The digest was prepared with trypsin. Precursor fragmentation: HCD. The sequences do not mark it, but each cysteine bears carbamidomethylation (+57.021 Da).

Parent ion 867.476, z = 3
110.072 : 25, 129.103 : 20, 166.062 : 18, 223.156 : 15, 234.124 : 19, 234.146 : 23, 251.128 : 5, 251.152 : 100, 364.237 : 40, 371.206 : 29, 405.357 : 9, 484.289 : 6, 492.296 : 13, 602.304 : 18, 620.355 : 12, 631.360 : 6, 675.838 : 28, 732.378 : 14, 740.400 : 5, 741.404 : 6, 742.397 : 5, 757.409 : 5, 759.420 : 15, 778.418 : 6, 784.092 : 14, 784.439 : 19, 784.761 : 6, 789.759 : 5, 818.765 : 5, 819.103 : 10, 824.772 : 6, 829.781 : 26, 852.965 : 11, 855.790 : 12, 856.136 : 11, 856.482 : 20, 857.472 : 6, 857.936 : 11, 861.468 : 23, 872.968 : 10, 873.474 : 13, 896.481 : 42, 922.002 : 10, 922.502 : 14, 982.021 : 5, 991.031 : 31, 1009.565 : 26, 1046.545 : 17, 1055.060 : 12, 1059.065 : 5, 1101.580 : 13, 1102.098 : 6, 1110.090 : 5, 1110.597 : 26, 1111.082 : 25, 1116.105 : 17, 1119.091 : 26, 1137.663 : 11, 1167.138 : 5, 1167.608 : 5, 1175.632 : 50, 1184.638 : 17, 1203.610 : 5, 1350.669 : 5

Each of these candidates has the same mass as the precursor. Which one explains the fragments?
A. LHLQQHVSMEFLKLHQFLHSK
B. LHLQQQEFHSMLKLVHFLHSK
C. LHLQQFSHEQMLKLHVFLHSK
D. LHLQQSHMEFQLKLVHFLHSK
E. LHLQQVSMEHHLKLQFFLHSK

A: LHLQQHVSMEFLKLHQFLHSK.

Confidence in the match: 99%
Peak assignments:
* 110.072 = immonium H
* 129.103 = y1-H2O
* 223.156 = a2
* 234.146 = y2
* 251.152 = b2
* 364.237 = b3
* 371.206 = y3
* 484.289 = y4
* 492.296 = b4
* 602.304 = b10++
* 620.355 = b5
* 631.360 = y5
* 675.838 = b11++
* 732.378 = b12++
* 741.404 = y6-H2O
* 742.397 = y6-NH3
* 757.409 = b6
* 759.420 = y6
* 784.092 = y19+++
* 829.781 = y20+++
* 852.965 = b14++
* 856.482 = b7
* 861.468 = p-H2O+++
* 872.968 = y14++
* 873.474 = y14++ 13C
* 896.481 = y7
* 922.502 = y15++
* 982.021 = y16-H2O++
* 991.031 = y16++
* 1009.565 = y8
* 1046.545 = y17-NH3++
* 1055.060 = y17++
* 1059.065 = b17++
* 1110.090 = y18-H2O++
* 1119.091 = y18++
* 1137.663 = y9
* 1175.632 = y19++
* 1203.610 = b10
* 1350.669 = b11